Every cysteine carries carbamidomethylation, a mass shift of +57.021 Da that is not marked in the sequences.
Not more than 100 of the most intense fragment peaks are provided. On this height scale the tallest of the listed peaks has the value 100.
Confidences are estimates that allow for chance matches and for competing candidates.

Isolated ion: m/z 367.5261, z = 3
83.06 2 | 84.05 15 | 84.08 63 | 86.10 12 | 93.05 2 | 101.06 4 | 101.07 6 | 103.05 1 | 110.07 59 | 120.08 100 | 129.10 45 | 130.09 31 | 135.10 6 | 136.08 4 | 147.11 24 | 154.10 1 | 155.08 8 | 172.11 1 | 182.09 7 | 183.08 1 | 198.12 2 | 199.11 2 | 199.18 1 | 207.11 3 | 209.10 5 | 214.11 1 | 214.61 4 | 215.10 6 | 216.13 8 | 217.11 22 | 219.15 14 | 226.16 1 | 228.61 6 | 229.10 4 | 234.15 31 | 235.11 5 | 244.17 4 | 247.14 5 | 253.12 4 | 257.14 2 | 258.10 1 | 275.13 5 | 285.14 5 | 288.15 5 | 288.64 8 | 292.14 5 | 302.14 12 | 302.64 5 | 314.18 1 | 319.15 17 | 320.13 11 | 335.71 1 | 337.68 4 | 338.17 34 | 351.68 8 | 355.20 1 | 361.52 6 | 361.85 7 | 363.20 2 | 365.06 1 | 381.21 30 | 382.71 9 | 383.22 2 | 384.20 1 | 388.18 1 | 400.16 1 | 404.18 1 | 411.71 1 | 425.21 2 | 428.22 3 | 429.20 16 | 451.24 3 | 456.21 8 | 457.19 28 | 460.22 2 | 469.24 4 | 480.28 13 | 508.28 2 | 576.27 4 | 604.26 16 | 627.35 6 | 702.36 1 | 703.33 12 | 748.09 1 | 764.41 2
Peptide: QAHHFVFSK
Match confidence: very strong, 99%
Chemical formula: C52H73N15O12
Calculated mass: 1099.5563 Da
Bonds covered: 7 of 8
Protein: UDP-3-O-acyl-N-acetylglucosamine deacetylase (lpxC, O25692)
Species: Helicobacter pylori
Residues the ladder does not order: Q1-A2
Labelled peaks: [(120.08, "imm F"), (84.08, "imm K-NH3"), (110.07, "imm H"), (129.10, "y1-H2O"), (130.09, "y1-NH3"), (234.15, "y2"), (381.21, "y3"), (457.19, "b4-NH3"), (147.11, "y1"), (319.15, "b3-H2O"), (604.26, "b5-NH3"), (84.05, "imm Q-NH3"), (219.15, "internal-FV-CO"), (480.28, "y4"), (302.14, "b5-H2O++"), (703.33, "b6-NH3"), (320.13, "b3-NH3"), (382.71, "y6++"), (216.13, "y2-H2O"), (456.21, "b4-H2O"), (351.68, "b6-H2O++"), (182.09, "b2-H2O"), (361.85, "p-NH3+++"), (361.52, "p-H2O+++"), (101.07, "a1"), (627.35, "y5"), (228.61, "b4-H2O++"), (209.10, "internal-AH"), (247.14, "internal-FV"), (275.13, "internal-HH"), (235.11, "internal-FS"), (285.14, "internal-HF"), (229.10, "b4-NH3++"), (207.11, "internal-FS-CO"), (451.24, "y7++"), (764.41, "y6"), (363.20, "y3-H2O"), (425.21, "b7-H2O++"), (257.14, "internal-HF-CO"), (384.20, "internal-HFV"), (183.08, "b2-NH3"), (314.18, "y5++"), (172.11, "a2")]

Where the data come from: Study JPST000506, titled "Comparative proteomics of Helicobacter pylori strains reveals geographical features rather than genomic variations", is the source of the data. Experimental condition: organism: Helicobacter pylori. Proteins were subjected to digestion with trypsin.